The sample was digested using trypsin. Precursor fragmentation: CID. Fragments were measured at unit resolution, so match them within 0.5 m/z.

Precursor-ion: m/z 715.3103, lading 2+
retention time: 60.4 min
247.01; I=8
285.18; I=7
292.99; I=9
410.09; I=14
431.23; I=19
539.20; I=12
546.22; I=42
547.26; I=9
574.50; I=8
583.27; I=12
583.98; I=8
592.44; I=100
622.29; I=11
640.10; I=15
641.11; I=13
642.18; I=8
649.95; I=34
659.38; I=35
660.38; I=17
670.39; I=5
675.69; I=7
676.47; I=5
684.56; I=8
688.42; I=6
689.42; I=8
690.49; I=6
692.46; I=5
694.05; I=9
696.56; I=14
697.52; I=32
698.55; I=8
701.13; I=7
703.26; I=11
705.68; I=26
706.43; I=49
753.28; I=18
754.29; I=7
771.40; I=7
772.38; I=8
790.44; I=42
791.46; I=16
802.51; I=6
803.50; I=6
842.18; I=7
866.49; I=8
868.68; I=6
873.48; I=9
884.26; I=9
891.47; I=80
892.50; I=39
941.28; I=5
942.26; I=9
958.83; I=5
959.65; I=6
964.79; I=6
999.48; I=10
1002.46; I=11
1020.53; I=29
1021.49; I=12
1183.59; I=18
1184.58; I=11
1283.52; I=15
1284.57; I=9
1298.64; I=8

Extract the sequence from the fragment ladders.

The precursor ion (m/z 715.3103, charge 2+) has a neutral mass of 1428.606 Da.

y ladder from the C-terminus, baseline water + proton = 19.018:
y(n) 431.23: +412.21 = an unread stretch
y(n) 546.22: +114.99 = D
y(n) 659.38: +113.16 = L/I
y(n) 790.44: +131.06 = M
y(n) 891.47: +101.03 = T
y(n) 1020.53: +129.06 = E
y(n) 1183.59: +163.06 = Y
y(n) 1298.64: +115.05 = D
Step from the last y ion to MH+: 130.97 = M

Here is the b series, read from the N-terminus and starting from a proton (1.007):
b2 247.01: +246.00 = perhaps D + M, or F + V, or M(+15.99) + V (order unknown)
b3 410.09: +163.08 = Y
b4 539.20: +129.11 = E
b5 640.10: +100.90 = T
b6 771.40: +131.30 = M
b7 884.26: +112.86 = L/I
b8 999.48: +115.22 = D
b10 1283.52: +284.04 = perhaps F + H, or H + M(+15.99), or K/Q + R (order unknown)
Last b ion to whole peptide (MH+, less water): 128.08 = K/Q

Putting the steps together: MDYETMLD[284.04 Da](K/Q). This is not a full sequence. Leu and Ile weigh the same, so both are written L.

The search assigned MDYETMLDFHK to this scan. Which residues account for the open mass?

FH weighs 284.127, for the gap of 284.04.
Peptide mass: 1428.605 Da (calculated).

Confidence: 99%
What each peak is: b2 247.01, b3 410.09, y3 431.23, b4 539.20, y4 546.22, y4 isotope 547.26, y9-H2O^2 583.27, y9^2 592.44, b5-H2O 622.29, b5 640.10, y10^2 649.95, y5 659.38, y5 isotope 660.38, precursor-H2O^2 706.43, b6-H2O 753.28, b6 771.40, y6-H2O 772.38, y6 790.44, y6 isotope 791.46, y7-H2O 873.48, b7 884.26, y7 891.47, y7 isotope 892.50, b8 999.48, y8-H2O 1002.46, y8 1020.53, y8 isotope 1021.49, y9 1183.59, y9 isotope 1184.58, b10 1283.52, b10 isotope 1284.57, y10 1298.64